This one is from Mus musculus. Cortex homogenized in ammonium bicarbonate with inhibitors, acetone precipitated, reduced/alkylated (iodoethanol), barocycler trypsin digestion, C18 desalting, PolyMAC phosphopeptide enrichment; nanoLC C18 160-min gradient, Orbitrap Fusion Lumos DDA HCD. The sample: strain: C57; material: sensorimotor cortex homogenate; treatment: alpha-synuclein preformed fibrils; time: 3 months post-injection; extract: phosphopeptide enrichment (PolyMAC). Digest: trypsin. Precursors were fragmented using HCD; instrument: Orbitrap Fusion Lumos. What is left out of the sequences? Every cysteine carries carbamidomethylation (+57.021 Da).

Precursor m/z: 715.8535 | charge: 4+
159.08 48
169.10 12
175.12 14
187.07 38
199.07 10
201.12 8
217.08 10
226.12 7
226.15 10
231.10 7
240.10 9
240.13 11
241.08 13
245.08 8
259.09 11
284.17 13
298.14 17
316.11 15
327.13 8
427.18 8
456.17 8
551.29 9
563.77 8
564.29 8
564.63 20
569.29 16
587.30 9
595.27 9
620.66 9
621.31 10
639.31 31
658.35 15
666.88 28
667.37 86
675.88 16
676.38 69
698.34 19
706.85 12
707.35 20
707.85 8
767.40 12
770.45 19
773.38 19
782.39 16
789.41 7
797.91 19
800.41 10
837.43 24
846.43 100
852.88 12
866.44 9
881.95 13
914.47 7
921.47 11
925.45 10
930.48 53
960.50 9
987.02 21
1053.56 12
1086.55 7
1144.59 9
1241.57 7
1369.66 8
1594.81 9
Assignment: DAEEQDTVLPAPPKKDTEEKPEEHK
Match confidence: 0.99
PTMs: none
Chemical formula: C122H194N32O47
Calculated mass: 2859.3774 Da
Mass error: +2.6 ppm
Explained intensity: 58%
Bonds covered: 13 of 24
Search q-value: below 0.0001
Source protein: Centriole, cilia and spindle-associated protein (Ccsap, Q8QZT2)
Observed mass: 2859.385 Da
Stretches of unproven order: D1-A2, E4-Q5, D6-V8, P13-K14, T17-K20, P21-E23, H24-K25
What each peak is:
a2: 159.08
int PA: 169.10
b2: 187.07
int DT-H2O: 199.07
int TV: 201.12
int DT: 217.08
int PK: 226.15
int TE: 231.10
int EE-H2O: 241.08
int EE: 259.09
y2: 284.17
b3: 316.11
y9++: 563.77
y14+++: 564.63
y16+++: 620.66
y5: 639.31
y17+++: 658.35
int PPKKDT: 667.37
y13++: 797.91
y14-H2O++: 837.43
y14++: 846.43
y15++: 881.95
y16-H2O++: 921.47
y16++: 930.48
y17++: 987.02
y20++: 1144.59
y10: 1241.57
y11: 1369.66
y13: 1594.81